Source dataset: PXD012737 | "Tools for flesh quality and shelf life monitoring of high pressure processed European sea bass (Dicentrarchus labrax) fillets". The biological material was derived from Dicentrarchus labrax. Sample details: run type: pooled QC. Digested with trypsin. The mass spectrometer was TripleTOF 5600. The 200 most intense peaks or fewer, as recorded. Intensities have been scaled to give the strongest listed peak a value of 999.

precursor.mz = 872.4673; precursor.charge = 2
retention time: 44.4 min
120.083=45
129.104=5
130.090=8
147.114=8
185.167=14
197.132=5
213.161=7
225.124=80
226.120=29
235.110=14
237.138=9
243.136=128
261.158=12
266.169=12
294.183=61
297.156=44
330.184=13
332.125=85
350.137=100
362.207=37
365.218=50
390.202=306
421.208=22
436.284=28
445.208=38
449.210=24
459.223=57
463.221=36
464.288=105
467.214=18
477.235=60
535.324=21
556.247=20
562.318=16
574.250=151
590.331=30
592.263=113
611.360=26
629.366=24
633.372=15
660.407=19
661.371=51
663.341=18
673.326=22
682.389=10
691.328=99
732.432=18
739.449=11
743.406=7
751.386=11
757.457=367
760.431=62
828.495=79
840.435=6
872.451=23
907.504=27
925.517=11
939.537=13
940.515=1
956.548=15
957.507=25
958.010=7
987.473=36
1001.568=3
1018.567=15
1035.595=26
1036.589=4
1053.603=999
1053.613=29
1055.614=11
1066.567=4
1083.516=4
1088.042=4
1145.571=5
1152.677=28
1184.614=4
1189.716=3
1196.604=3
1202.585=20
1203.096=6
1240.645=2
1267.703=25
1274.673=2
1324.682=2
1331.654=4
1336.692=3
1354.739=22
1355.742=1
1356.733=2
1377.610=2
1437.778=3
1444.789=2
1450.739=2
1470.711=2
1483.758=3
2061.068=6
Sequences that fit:
- [+42.0106]-SIFSDVPQAPPVAVFK, probability 98%
PTMs: acetylation on the N-terminus
Elemental formula: C83H126N18O23
Monoisotopic mass: 1742.9243 Da
Bond coverage: 12 of 15
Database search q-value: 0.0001
Peak identities: imm. F (120.083); y1 (147.114); b2-H2O (225.124); int. PQ (226.120); int. FS (235.110); b2 (243.136); int. IF (261.158); y2 (294.183); int. PQA (297.156); int. FSD-H2O (332.125); int. FSD (350.137); a3 (362.207); int. APPV (365.218); b3 (390.202); b4-H2O (459.223); int. IFSD (463.221); y4 (464.288); b4 (477.235); b5-H2O (574.250); int. PQAPPV (590.331); b5 (592.263); y6 (660.407); b6-H2O (673.326); b6 (691.328); y7 (757.457); y8 (828.495); y9-NH3 (939.537); y9 (956.548); b9 (987.473); y10 (1053.613); y11 (1152.677); y12 (1267.703); y13 (1354.739); y13 13C (1355.742); b14 (1450.739)